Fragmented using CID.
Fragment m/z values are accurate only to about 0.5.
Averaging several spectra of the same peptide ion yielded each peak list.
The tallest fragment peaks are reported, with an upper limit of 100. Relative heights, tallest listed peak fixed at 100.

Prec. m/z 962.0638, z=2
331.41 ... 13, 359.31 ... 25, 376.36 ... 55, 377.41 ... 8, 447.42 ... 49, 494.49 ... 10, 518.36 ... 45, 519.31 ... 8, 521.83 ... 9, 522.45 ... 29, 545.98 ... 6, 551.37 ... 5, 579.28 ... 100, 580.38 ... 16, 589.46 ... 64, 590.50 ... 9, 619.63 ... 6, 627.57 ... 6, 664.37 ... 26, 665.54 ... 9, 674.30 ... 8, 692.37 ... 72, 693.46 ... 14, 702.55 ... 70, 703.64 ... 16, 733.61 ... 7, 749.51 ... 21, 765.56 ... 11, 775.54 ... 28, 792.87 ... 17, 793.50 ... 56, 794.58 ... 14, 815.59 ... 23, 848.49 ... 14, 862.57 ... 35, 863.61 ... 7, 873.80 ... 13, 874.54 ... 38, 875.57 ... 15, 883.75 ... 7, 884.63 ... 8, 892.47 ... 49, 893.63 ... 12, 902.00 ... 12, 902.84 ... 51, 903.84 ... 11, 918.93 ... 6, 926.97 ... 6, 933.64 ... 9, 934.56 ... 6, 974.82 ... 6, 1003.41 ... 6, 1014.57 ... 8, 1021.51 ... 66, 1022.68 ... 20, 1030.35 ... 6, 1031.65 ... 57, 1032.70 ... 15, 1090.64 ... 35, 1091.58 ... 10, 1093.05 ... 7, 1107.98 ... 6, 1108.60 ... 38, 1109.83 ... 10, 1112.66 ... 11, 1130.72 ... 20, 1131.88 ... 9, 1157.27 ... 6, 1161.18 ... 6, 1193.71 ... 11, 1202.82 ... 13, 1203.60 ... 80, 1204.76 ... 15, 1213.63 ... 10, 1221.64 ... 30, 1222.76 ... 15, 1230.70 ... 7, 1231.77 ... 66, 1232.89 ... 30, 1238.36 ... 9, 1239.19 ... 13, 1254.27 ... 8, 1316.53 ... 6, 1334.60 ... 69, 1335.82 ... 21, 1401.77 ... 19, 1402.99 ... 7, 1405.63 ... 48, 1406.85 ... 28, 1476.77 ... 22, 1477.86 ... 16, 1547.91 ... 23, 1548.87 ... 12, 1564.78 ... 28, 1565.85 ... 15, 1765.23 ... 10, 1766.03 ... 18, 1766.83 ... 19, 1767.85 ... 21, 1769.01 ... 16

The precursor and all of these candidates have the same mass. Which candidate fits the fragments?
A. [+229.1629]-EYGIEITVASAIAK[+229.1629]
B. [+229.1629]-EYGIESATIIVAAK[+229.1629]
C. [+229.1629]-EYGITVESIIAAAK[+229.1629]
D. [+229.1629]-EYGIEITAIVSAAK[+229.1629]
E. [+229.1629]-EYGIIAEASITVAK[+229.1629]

C = [+229.1629]-EYGITVESIIAAAK[+229.1629]. b and y ions matched: 13 for A, 15 for B, 25 for C, 15 for D and 13 for E.

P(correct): 99%
Assignments: 331.41 = a_1, 359.31 = b_1, 376.36 = y_1, 377.41 = y_1 isotope, 447.42 = y_2, 494.49 = a_2, 518.36 = y_3, 519.31 = y_3 isotope, 522.45 = b_2, 551.37 = a_3, 579.28 = b_3, 580.38 = b_3 isotope, 589.46 = y_4, 590.50 = y_4 isotope, 664.37 = a_4, 674.30 = b_4-H2O, 692.37 = b_4, 693.46 = b_4 isotope, 702.55 = y_5, 703.64 = y_5 isotope, 765.56 = a_5, 775.54 = b_5-H2O, 793.50 = b_5, 794.58 = b_5 isotope, 815.59 = y_6, 874.54 = b_6-H2O, 875.57 = b_6-H2O isotope, 884.63 = y_7-H2O, 892.47 = b_6, 893.63 = b_6 isotope, 902.84 = y_7, 903.84 = y_7 isotope, 1003.41 = b_7-H2O, 1014.57 = y_8-NH3, 1021.51 = b_7, 1022.68 = b_7 isotope, 1031.65 = y_8, 1032.70 = y_8 isotope, 1090.64 = b_8-H2O, 1091.58 = b_8-H2O isotope, 1108.60 = b_8, 1112.66 = y_9-H2O, 1130.72 = y_9, 1131.88 = y_9 isotope, 1203.60 = b_9-H2O, 1204.76 = b_9-H2O isotope, 1221.64 = b_9, 1222.76 = b_9 isotope, 1231.77 = y_10, 1232.89 = y_10 isotope, 1334.60 = b_10, 1401.77 = y_12, 1405.63 = b_11, 1476.77 = b_12, 1477.86 = b_12 isotope, 1547.91 = b_13, 1548.87 = b_13 isotope, 1564.78 = y_13, 1565.85 = y_13 isotope